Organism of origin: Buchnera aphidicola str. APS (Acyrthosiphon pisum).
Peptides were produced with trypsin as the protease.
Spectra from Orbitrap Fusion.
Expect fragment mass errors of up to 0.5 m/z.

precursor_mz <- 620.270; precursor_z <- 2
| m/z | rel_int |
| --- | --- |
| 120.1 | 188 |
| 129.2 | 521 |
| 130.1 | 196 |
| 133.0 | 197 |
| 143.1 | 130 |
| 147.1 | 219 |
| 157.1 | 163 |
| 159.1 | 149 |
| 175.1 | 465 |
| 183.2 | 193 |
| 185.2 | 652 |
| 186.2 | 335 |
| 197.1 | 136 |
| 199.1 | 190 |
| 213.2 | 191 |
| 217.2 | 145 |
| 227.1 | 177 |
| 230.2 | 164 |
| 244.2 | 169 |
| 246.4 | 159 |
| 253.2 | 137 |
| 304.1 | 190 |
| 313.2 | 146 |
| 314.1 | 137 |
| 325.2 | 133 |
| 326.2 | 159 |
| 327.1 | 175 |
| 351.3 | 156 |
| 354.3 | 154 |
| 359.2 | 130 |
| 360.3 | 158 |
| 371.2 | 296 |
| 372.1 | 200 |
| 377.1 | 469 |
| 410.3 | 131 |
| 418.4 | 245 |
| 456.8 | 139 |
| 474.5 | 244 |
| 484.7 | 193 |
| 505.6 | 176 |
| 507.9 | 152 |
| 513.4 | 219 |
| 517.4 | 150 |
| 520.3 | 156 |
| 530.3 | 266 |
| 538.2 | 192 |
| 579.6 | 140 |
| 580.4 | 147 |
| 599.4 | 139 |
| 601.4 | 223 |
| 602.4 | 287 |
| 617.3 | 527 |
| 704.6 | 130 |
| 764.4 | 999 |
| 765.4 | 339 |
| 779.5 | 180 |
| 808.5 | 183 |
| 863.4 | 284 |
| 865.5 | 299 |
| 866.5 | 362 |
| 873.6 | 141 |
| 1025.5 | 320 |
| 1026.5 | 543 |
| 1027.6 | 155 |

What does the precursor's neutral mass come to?
Neutral mass: 1238.525 Da; formula: (m/z − 1.00728) × 2.

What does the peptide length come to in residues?
10 amino acid residues.

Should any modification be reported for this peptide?
Yes; oxidation on M3.

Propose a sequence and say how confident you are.
DNM(+15.99)VFSPEER, 0.99

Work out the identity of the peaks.
y6 764.4
y5 617.3
b3 377.1
y1 175.1
y6 isotope 765.4
y7 863.4
y4 530.3
y2 304.1
imm(F) 120.1
b2 230.2
y1-H2O 157.1